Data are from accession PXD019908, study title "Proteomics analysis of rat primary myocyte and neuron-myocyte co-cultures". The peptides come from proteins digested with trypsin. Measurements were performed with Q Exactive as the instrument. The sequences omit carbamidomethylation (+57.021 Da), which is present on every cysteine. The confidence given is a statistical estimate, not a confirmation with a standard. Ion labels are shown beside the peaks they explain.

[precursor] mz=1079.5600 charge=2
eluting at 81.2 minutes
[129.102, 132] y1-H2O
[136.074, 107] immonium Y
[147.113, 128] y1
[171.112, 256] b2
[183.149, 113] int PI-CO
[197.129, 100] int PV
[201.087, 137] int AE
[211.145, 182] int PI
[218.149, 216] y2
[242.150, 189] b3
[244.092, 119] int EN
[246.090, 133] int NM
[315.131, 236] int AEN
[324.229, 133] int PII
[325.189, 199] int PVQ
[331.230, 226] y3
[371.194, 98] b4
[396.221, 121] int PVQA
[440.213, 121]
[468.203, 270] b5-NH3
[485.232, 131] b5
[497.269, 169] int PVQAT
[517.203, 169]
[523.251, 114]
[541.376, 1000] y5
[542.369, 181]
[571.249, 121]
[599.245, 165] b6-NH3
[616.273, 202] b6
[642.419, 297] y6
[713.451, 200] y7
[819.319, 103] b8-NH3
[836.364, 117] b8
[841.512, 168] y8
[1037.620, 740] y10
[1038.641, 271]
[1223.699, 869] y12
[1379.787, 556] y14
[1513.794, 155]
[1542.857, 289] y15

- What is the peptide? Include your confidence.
  VAAENMYGVGEPVQATPIIAK (confidence 99%)

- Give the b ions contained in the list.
  b2, b3, b4, b5, b6 and b8.